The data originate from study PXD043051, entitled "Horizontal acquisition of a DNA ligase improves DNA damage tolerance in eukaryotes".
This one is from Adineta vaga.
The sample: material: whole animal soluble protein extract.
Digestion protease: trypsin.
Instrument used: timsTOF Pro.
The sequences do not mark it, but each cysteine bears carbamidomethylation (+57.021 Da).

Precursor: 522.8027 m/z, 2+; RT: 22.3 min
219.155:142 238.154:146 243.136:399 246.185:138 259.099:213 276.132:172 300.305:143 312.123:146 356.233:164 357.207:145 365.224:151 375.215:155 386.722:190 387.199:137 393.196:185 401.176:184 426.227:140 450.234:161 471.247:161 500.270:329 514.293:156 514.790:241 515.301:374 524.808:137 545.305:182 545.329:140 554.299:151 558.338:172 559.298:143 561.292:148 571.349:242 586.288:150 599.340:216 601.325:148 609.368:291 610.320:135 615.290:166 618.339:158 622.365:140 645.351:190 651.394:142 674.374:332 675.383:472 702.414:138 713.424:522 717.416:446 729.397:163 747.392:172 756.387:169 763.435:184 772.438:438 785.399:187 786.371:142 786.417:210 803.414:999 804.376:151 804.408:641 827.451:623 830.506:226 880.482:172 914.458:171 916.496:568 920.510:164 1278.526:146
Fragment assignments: [(545.329, "y5"), (674.374, "y6"), (803.414, "y7"), (916.496, "y8"), (500.270, "b4"), (599.340, "b5"), (827.451, "b7"), (785.399, "y7-H2O"), (880.482, "b8-H2O"), (571.349, "a5"), (471.247, "int. LEEV")]
Peptide call: KLEEVLDAK, 99%
Molecular formula: C46H81N11O16; Bond coverage: 6 of 8; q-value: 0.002